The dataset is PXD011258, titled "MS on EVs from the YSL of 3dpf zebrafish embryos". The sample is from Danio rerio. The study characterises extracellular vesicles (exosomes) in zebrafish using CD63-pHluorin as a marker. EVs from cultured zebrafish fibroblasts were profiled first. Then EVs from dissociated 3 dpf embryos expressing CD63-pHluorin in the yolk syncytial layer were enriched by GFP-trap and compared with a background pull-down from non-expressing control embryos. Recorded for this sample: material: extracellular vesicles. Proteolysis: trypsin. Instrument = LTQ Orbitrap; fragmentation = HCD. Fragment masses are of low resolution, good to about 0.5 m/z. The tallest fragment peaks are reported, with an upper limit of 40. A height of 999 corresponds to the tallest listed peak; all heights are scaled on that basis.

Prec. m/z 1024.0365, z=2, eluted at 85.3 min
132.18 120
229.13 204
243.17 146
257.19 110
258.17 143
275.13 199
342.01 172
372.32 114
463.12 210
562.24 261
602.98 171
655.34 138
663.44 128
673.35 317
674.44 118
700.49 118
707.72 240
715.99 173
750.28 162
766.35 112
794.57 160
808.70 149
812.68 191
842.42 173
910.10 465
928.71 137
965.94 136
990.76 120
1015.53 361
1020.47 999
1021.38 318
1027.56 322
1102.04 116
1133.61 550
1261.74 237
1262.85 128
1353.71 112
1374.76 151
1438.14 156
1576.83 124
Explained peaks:
275.13 → y2+ +QK
562.24 → y5+ +SSI
663.44 → y6+ +T
794.57 → y7+ +M
1020.47 → y9+ +PE
1133.61 → y10+ +L
1261.74 → y11+ +K
1374.76 → y12+ +I
1576.83 → y14+ +SD
910.10 → y16++ +LE
229.13 → b2+ +VE
673.35 → b6+
1027.56 → b9+ +IKL
257.19 → y2-H2O+
258.17 → y2-NH3+
655.34 → b6-H2O+
674.44 → b6+ iso1
1021.38 → y9+ iso1
1262.85 → y11+ iso1
Plausible peptides:
1) VELESDIKLPEMTSSIQK (high)
Modifications: none
Calculated mass: 2046.0555 Da
Share of listed intensity explained: 60%
Bonds covered: 10 of 17
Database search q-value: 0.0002
From protein: Apolipoprotein Bb, tandem duplicate 1 isoform X1 (apobb.1, A0A8M2B7H0)
Residues: 1110-1127
Residues the ladder does not order: V1-E2, L3-E4, S5-D6, P10-E11, S14-I16, Q17-K18